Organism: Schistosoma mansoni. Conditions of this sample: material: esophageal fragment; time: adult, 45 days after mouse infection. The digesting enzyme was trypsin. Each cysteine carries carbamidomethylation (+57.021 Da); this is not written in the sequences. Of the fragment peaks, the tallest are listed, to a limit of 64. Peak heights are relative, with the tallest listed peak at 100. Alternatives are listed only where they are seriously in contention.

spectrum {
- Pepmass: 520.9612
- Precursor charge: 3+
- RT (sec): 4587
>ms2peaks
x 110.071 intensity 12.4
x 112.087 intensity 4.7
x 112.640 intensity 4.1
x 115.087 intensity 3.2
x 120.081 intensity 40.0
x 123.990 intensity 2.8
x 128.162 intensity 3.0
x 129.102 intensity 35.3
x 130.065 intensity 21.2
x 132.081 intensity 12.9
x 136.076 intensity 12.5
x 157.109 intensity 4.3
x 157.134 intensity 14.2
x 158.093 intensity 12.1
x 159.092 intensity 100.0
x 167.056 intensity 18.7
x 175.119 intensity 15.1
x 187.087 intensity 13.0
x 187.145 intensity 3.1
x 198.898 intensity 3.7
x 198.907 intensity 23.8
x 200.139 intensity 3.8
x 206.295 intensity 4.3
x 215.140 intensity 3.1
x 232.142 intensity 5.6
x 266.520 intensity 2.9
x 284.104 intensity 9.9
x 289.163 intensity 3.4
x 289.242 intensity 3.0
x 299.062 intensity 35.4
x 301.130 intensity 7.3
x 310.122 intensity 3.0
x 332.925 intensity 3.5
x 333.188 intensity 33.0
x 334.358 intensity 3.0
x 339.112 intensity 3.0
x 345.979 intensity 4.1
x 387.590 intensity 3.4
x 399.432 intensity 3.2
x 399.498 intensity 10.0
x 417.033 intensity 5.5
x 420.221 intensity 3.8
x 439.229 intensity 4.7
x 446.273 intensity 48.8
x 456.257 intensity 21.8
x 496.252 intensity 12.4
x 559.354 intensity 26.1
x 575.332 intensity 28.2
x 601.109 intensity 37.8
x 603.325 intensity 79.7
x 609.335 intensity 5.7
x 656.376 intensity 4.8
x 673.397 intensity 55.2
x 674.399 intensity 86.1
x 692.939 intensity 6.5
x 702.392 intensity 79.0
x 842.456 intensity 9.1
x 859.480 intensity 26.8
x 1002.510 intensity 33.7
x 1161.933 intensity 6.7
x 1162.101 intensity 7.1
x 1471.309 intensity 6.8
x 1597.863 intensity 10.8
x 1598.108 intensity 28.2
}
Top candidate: RGELFVWNLLTGR
Confidence: 99%
Modifications: none
Formula: C72H113N21O18
Theoretical neutral mass: 1559.8572 Da
Precursor mass error: +2.9 ppm
Explained intensity: 64%
Cleavages seen: 9 of 12
Neutral mass: 1559.862 Da
Marked peaks: {"immonium R-NH3": 112.087, "immonium F": 120.081, "y1-H2O+": 157.109, "y1-NH3+": 158.093, "immonium W": 159.092, "y1+": 175.119, "internal LT-CO": 187.145, "internal LT": 215.140, "y2+": 232.142, "internal WN": 301.130, "y3+": 333.188, "b4-NH3+": 439.229, "y4+": 446.273, "b4+": 456.257, "y5+": 559.354, "a5+": 575.332, "b5+": 603.325, "y6-NH3+": 656.376, "y6+": 673.397, "a6+": 674.399, "b6+": 702.392, "y7-NH3+": 842.456, "y7+": 859.480, "b8+": 1002.510}